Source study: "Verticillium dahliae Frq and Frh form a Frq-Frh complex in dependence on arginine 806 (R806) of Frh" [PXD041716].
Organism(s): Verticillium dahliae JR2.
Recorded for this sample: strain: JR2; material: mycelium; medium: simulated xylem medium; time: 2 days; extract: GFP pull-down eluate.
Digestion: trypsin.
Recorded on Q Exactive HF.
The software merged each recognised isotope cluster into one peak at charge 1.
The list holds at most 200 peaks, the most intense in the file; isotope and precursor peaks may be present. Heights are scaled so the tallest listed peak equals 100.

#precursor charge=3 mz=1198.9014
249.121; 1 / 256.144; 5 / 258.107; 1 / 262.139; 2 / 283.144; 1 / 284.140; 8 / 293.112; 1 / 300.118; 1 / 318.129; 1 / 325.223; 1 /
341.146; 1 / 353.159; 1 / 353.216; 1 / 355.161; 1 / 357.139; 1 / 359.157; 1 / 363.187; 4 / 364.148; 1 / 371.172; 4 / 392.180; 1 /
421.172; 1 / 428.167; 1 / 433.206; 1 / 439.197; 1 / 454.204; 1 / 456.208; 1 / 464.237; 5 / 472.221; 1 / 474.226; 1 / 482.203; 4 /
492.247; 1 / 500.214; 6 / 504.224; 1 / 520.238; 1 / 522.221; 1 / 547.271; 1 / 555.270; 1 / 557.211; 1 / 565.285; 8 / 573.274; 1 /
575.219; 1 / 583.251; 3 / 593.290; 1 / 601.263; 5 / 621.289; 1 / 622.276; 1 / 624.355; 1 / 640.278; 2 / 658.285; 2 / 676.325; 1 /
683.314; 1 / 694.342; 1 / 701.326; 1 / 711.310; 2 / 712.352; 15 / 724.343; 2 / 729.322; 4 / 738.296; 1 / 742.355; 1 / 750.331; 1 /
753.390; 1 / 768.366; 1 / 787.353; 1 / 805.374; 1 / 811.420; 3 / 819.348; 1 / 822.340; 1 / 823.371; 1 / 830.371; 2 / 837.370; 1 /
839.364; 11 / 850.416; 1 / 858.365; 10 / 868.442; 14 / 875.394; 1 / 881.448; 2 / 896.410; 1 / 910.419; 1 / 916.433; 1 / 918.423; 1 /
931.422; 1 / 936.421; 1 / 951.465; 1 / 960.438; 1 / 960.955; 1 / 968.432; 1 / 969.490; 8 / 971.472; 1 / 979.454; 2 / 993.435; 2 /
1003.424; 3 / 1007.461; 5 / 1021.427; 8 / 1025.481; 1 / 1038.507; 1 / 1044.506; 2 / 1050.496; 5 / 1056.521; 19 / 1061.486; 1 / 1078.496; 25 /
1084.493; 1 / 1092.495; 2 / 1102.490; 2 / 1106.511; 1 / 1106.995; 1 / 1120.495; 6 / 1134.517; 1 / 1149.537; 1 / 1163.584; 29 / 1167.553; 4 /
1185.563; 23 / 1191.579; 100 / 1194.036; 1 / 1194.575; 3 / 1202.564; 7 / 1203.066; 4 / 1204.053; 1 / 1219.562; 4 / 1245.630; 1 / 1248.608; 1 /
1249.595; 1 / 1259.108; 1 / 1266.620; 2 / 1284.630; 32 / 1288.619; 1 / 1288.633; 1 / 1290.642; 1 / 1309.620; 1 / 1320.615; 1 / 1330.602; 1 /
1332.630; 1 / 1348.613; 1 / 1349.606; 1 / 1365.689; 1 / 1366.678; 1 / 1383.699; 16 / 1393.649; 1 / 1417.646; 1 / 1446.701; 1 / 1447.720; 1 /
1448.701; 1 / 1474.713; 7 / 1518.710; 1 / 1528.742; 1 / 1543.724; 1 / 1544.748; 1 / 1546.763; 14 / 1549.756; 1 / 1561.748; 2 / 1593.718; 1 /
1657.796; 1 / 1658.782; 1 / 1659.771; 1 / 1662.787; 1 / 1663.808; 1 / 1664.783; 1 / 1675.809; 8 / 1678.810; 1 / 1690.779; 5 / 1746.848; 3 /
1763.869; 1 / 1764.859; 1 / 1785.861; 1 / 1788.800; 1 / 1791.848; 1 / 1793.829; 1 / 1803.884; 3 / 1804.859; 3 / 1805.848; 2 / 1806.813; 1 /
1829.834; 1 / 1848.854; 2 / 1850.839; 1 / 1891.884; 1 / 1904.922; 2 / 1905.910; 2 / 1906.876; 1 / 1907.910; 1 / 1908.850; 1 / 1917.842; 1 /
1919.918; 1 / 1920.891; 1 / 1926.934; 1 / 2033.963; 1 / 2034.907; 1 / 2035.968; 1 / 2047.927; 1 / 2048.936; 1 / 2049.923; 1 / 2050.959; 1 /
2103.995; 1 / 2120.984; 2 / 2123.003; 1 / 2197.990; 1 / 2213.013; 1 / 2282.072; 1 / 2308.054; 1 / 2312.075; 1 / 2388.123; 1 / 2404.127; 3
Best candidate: FYQERDPAAIPWSETGAEYVVESTGVFTTTDK (0.99)
Theoretical neutral mass: 3593.6838 Da
Intensity explained: 77%
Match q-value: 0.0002
Precursor neutral mass: 3593.682 Da
Residues the ladder does not order: F1-Q3, E4-R5, D31-K32
Ions assigned: y2 262.139, y3 363.187, y4 464.237, y5 565.285, y5^2+ 283.144, y6 712.352, y7 811.420, y8 868.442, y9 969.490, y10 1056.521, y11 1185.563, y11^2+ 593.290, y12 1284.630, y13 1383.699, y14 1546.763, y15 1675.809, y16 1746.848, y17 1803.884, y18 1904.922, y19 2033.963, y20 2120.984, y22 2404.127, y22^2+ 1202.564, y23^2+ 1259.108, b3 439.197, b5 724.343, b6 839.364, b7 936.421, b8 1007.461, b9 1078.496, b10 1191.579, b11 1288.633, b12 1474.713, b13 1561.748, b14 1690.779, b15 1791.848, b16 1848.854, b19^2+ 1106.511, y5-H2O 547.271, y6-H2O 694.342, y10-H2O 1038.507, y11-H2O 1167.553, y12-H2O 1266.620, y13-H2O 1365.689, y14-H2O 1528.742, y15-H2O 1657.796, y17-H2O 1785.861, b6-NH3 822.340, b13-H2O 1543.724, a9 1050.496, a10 1163.584, a14 1662.787, FT internal 249.121, PW-CO internal 256.144, QE internal 258.107, PW internal 284.140, EY internal 293.112, SET-H2O internal 300.118, SET internal 318.129, PWS-H2O internal 353.159, PAAI internal 353.216, DPAA internal 355.161, ETGA internal 359.157, AEY internal 364.148, PWS internal 371.172, EYV internal 392.180, YQE internal 421.172, PWSE internal 500.214, PWSET internal 601.263, PWSETG internal 658.285, y22^2+ isotope 1203.066, y18 isotope 1905.910